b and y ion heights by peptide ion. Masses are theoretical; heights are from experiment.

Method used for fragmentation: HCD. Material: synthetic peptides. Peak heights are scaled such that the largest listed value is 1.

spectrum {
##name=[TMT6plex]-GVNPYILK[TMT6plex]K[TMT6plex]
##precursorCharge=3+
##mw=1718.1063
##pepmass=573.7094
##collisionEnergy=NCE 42
287.19 | 0.440 b1
367.27 | 0.070 y2++
376.28 | 0.650 y1
386.26 | 0.420 b2
423.81 | 0.120 y3++
480.35 | 0.120 y4++
500.30 | 1.000 b3
610.41 | 0.420 y6++
667.43 | 0.160 y7++
672.43 | 0.080 b8++
733.53 | 0.200 y2
760.42 | 0.310 b5
846.62 | 0.220 y3
873.50 | 0.220 b6
959.70 | 0.110 y4
986.59 | 0.090 b7
1219.82 | 0.110 y6
}

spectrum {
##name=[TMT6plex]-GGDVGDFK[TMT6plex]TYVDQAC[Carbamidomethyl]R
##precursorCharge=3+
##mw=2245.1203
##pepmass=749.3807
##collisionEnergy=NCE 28
175.12 | 0.167 y1
459.24 | 0.500 b3
534.25 | 1.000 y4
617.85 | 0.167 b8++
730.36 | 0.667 b6
758.89 | 0.833 y10++
856.95 | 0.500 b12++
}

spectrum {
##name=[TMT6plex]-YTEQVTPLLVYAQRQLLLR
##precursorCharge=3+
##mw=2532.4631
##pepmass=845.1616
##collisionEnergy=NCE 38
175.12 | 1.000 y1
288.20 | 0.120 y2
393.23 | 0.440 b1
399.77 | 0.030 y6++
401.29 | 0.060 y3
463.80 | 0.020 y7++
494.28 | 0.180 b2
499.32 | 0.040 y8++
514.37 | 0.060 y4
580.85 | 0.070 y9++
623.32 | 0.370 b3
630.38 | 0.050 y10++
642.43 | 0.140 y5
686.92 | 0.040 y11++
751.38 | 0.630 b4
791.99 | 0.250 y13++
842.52 | 0.190 y14++
850.45 | 0.440 b5
892.05 | 0.150 y15++
926.59 | 0.020 y7
946.53 | 0.060 b14++
951.50 | 0.570 b6
956.08 | 0.230 y16++
1010.56 | 0.060 b15++
1020.60 | 0.150 y17++
1067.10 | 0.110 b16++
1071.13 | 0.360 y18++
1123.64 | 0.140 b17++
1160.69 | 0.050 y9
1161.64 | 0.130 b8
1180.18 | 0.210 b18++
1259.76 | 0.030 y10
1274.72 | 0.040 b9
1373.79 | 0.040 b10
1536.85 | 0.020 b11
}

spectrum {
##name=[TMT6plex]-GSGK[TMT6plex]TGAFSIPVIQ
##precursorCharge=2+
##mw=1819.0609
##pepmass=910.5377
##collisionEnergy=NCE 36
147.08 | 0.230 y1
260.16 | 0.440 y2
287.19 | 0.020 b1
359.23 | 0.010 y3
374.22 | 0.010 b2
456.28 | 0.200 y4
509.31 | 0.110 b7++
582.84 | 0.260 b8++
626.36 | 1.000 b9++
682.90 | 0.560 b10++
731.43 | 0.060 b11++
780.96 | 0.120 b12++
788.50 | 0.020 b4
837.50 | 0.020 b13++
889.55 | 0.010 b5
946.57 | 0.010 b6
1017.61 | 0.030 b7
1164.68 | 0.050 b8
1251.71 | 0.110 b9
1364.79 | 0.040 b10
}

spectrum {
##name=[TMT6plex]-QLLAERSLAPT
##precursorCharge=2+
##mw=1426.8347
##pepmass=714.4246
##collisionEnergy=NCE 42
217.12 | 0.970 y2
288.16 | 0.050 y3
358.23 | 1.000 b1
470.79 | 0.400 b6++
471.31 | 0.740 b2
514.31 | 0.200 b7++
570.85 | 0.130 b8++
584.40 | 0.970 b3
606.37 | 0.140 b9++
644.37 | 0.330 y6
655.43 | 0.790 b4
773.42 | 0.070 y7
784.48 | 0.540 b5
844.45 | 0.220 y8
940.58 | 0.090 b6
957.54 | 0.400 y9
1027.61 | 0.130 b7
1070.62 | 0.480 y10
1211.73 | 0.240 b9
}

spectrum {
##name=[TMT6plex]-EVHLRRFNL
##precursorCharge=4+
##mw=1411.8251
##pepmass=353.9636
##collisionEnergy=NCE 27
132.10 | 0.050 y1
298.17 | 0.080 b3++
319.19 | 0.190 y7+++
340.88 | 0.080 b6+++
352.21 | 0.150 y8+++
353.21 | 0.300 y5++
354.72 | 0.060 b4++
359.21 | 1.000 b1
389.90 | 0.090 b7+++
409.75 | 0.530 y6++
427.92 | 0.720 b8+++
458.28 | 0.340 b2
478.28 | 0.690 y7++
527.82 | 0.080 y8++
549.31 | 0.020 y4
595.34 | 0.030 b3
}

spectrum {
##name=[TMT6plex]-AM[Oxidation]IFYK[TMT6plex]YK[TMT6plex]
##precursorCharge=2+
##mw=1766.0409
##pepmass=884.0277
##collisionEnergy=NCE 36
301.21 | 0.920 b1
376.28 | 0.830 y1
448.24 | 0.480 b2
530.33 | 0.100 y4++
539.34 | 0.680 y2
561.33 | 0.150 b3
603.87 | 0.240 y5++
614.86 | 0.120 b6++
660.41 | 0.220 y6++
708.40 | 0.150 b4
733.93 | 0.070 y7++
871.46 | 0.140 b5
896.60 | 0.710 y3
1059.66 | 0.720 y4
1206.73 | 1.000 y5
1228.72 | 0.130 b6
1319.81 | 0.440 y6
1391.78 | 0.130 b7
}

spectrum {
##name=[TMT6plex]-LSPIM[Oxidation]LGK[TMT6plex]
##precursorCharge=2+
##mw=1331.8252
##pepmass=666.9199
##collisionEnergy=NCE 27
343.25 | 0.910 b1
376.28 | 0.100 y1
430.29 | 1.000 b2
433.30 | 0.250 y2
452.28 | 0.090 y6++
495.80 | 0.180 y7++
546.38 | 0.130 y3
640.42 | 0.120 b4
693.42 | 0.110 y4
787.46 | 0.050 b5
806.50 | 0.020 y5
900.54 | 0.050 b6
903.55 | 0.320 y6
957.56 | 0.030 b7
990.59 | 0.230 y7
}

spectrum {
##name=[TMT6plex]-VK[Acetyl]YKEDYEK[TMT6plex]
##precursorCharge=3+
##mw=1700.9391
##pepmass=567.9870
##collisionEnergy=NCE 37
376.28 | 0.950 y1
395.75 | 0.160 b4++
460.28 | 0.020 b5++
505.32 | 0.810 y2
517.79 | 0.050 b6++
668.38 | 1.000 y3
783.41 | 0.450 y4
912.45 | 0.300 y5
1034.57 | 0.030 b6
1203.61 | 0.020 y7
}

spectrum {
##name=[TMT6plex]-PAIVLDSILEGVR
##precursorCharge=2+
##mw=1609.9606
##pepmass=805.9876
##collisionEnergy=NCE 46
175.12 | 0.880 y1
274.19 | 0.050 y2
327.22 | 0.130 b1
331.21 | 0.690 y3
398.26 | 1.000 b2
460.25 | 0.080 y4
511.34 | 0.670 b3
573.34 | 0.070 y5
610.41 | 0.410 b4
686.42 | 0.040 y6
723.50 | 0.070 b5
773.45 | 0.390 y7
838.52 | 0.250 b6
888.48 | 0.030 y8
925.56 | 0.120 b7
1001.56 | 0.020 y9
1038.64 | 0.010 b8
1100.63 | 0.030 y10
1213.72 | 0.010 y11
}